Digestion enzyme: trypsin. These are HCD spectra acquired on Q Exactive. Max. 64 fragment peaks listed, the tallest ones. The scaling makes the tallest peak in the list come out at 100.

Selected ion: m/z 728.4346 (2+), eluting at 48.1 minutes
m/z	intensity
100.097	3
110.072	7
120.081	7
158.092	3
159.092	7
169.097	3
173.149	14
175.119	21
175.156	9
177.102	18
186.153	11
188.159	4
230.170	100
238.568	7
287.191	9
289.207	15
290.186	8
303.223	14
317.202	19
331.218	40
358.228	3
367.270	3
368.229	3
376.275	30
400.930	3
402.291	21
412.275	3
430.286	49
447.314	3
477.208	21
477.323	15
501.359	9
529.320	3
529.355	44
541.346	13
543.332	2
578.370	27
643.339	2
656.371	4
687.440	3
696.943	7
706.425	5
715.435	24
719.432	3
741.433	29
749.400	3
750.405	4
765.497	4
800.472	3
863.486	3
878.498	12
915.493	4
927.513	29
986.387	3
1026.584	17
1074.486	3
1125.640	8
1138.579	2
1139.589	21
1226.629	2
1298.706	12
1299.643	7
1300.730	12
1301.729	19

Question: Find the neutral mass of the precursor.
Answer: 1454.855 Da, obtained as 2 × (m/z − 1.00728).

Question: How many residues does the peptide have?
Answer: 8 residues in total.

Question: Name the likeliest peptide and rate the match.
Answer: (+229.16)-TVVWYTTK(+229.16) (high, 99%)

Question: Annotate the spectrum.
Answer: {"159.092": "immonium W", "230.170": "tag ion", "303.223": "a1+", "331.218": "b1+", "376.275": "y1+", "402.291": "a2+", "412.275": "b2-H2O+", "430.286": "b2+", "477.323": "y2+", "501.359": "a3+", "529.355": "b3+", "578.370": "y3+", "687.440": "a4+", "715.435": "b4+", "719.432": "parent-H2O++", "741.433": "y4+", "878.498": "b5+", "927.513": "y5+", "1026.584": "y6+", "1125.640": "y7+"}

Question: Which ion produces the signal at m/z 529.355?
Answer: The m/z 529.355 peak is b3+, meaning the first 3 residues (TVV), charge 1+.

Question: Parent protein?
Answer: Tissue alpha-L-fucosidase (Fuca1, P17164), residues 380 to 387.

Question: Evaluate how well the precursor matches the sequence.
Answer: Theoretical m/z 728.4342; mass error +0.5 ppm.